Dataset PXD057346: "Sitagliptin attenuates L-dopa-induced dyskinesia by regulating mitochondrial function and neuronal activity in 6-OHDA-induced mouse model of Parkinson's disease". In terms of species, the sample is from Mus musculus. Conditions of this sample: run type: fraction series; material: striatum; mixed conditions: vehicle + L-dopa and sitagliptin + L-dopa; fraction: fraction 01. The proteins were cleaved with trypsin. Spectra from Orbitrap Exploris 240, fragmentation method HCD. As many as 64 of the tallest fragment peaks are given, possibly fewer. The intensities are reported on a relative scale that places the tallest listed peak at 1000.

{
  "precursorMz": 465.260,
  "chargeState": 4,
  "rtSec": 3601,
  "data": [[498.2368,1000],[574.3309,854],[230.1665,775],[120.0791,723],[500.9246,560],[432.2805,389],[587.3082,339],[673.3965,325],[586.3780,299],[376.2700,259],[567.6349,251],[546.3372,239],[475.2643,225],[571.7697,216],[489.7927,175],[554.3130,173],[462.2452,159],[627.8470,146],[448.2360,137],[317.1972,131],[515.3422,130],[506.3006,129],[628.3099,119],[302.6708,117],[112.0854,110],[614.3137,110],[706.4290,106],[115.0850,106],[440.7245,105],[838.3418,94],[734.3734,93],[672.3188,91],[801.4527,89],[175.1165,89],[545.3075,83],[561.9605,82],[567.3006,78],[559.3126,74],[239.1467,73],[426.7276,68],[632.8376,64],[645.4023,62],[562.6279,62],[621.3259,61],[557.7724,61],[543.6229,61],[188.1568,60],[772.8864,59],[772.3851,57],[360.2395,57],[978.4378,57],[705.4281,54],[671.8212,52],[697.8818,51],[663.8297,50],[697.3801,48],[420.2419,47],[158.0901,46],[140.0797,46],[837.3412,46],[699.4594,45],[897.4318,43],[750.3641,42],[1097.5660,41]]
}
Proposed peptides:
1. [TMT6plex]-SMRFEDFLARK[TMT6plex]	almost certain
Modified residues: a TMT 6/10/11-plex tag on the N-terminus and a TMT 6/10/11-plex tag on K11
Cleavages seen: 10 of 10
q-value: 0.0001
Protein match: 2-oxoglutarate dehydrogenase-like, mitochondrial (Ogdhl, E9Q7L0)
Position in protein: 267-277
Observed mass: 1857.011 Da
Fragment ions:
ion	m/z
b6²⁺	498.2368
cleaved tag	230.1665
imm. F	120.0791
y5²⁺	432.2805
b3-NH3	587.3082
y3-NH3	586.3780
y1	376.2700
b7²⁺	571.7697
y6²⁺	489.7927
y7²⁺	554.3130
y8²⁺	627.8470
b2	448.2360
b1	317.1972
y2-NH3	515.3422
b8²⁺	628.3099
b3²⁺	302.6708
imm. R-NH3	112.0854
b5²⁺	440.7245
b4-NH3	734.3734
y7-H2O²⁺	545.3075
b6-NH3	978.4378
y9-NH3²⁺ isotope	697.8818
b9²⁺	663.8297
y9-NH3²⁺	697.3801
a2	420.2419
y4-NH3	699.4594